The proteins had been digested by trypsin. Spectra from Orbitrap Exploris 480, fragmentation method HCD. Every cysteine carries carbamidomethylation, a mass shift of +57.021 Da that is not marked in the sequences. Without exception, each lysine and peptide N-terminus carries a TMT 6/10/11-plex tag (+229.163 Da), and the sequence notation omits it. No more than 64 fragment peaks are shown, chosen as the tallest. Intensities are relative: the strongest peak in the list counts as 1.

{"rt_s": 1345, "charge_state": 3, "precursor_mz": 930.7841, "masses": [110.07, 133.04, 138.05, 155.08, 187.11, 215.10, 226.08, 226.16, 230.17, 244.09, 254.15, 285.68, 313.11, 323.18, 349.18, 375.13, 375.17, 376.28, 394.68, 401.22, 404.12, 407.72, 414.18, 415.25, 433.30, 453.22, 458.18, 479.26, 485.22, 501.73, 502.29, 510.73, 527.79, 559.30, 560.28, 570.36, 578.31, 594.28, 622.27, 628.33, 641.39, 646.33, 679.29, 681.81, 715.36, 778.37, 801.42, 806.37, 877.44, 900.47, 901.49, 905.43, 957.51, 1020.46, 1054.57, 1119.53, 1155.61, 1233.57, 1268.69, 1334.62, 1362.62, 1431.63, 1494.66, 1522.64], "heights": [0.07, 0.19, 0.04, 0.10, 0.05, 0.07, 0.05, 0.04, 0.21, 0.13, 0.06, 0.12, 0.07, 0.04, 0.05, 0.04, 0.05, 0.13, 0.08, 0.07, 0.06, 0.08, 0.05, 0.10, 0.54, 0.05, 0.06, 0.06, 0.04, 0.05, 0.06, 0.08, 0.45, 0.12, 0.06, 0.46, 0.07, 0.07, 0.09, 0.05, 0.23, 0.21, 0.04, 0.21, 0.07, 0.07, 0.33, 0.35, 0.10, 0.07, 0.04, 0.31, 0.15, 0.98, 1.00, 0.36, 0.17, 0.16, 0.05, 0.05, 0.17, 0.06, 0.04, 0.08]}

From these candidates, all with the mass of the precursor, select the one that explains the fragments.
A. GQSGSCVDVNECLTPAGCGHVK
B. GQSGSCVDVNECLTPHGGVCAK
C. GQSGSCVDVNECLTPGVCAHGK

C - GQSGSCVDVNECLTPGVCAHGK. Ion types: b and y; matched: 18 for A, 18 for B and 24 for C.

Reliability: very strong
What each peak is: 110.07 [imm H] | 133.04 [imm C(cam)] | 155.08 [internal PG] | 187.11 [internal VD-CO] | 215.10 [internal VD] | 226.08 [internal NE-H2O] | 230.17 [whole tag] | 244.09 [internal NE] | 254.15 [internal PGV] | 285.68 [y3 2+] | 375.17 [internal CLT] | 376.28 [y1] | 401.22 [y5 2+] | 404.12 [internal NEC] | 414.18 [internal PGVC] | 415.25 [b2] | 433.30 [y2] | 479.26 [y7 2+] | 485.22 [internal PGVCA] | 527.79 [y8 2+] | 559.30 [b4] | 570.36 [y3] | 578.31 [y9 2+] | 622.27 [internal PGVCAH] | 628.33 [b5-H2O] | 641.39 [y4] | 646.33 [b5] | 801.42 [y5] | 806.37 [b6] | 877.44 [a7] | 905.43 [b7] | 957.51 [y7] | 1020.46 [b8] | 1054.57 [y8] | 1119.53 [b9] | 1155.61 [y9] | 1233.57 [b10] | 1268.69 [y10] | 1334.62 [a11] | 1362.62 [b11] | 1494.66 [a12] | 1522.64 [b12]